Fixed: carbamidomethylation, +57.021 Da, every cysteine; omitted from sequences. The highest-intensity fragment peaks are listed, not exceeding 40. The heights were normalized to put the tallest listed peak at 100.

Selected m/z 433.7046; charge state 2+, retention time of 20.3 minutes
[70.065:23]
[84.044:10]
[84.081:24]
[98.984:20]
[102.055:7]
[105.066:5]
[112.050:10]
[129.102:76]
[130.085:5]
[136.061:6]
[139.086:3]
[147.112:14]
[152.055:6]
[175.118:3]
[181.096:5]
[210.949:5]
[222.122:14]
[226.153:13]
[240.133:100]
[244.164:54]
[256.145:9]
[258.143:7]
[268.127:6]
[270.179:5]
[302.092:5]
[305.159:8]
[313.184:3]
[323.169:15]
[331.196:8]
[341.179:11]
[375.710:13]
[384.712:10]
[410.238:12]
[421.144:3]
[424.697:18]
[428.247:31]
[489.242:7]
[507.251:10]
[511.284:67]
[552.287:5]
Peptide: EKT(ph)PSPK
How sure: 98%
Modified residues: phosphorylation on T3
Molecular formula: C34H60N9O15P
Matched intensity: 77%
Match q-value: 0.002
Ions assigned: 147.112 [y1+ +K]; 244.164 [y2+ +P]; 331.196 [y3+ +S]; 428.247 [y4+ +P]; 258.143 [b2+ +EK]; 129.102 [y1-H2O+]; 130.085 [y1-NH3+]; 226.153 [y2-H2O+]; 313.184 [y3-H2O+]; 410.238 [y4-H2O+]; 511.284 [y5-H3PO4+]; 256.145 [y5-H3PO4++]; 240.133 [b2-H2O+]; 341.179 [b3-H3PO4+]; 421.144 [b3-H2O+]; 102.055 [a1+]; 384.712 [precursor-H3PO4++]; 424.697 [precursor-H2O++]; 70.065 [P immonium]; 84.044 [E-H2O immonium]; 84.081 [K-NH3 immonium]

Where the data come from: The study's record names Macaca mulatta and Rattus norvegicus. Digestion protease: trypsin. The data come from Q Exactive.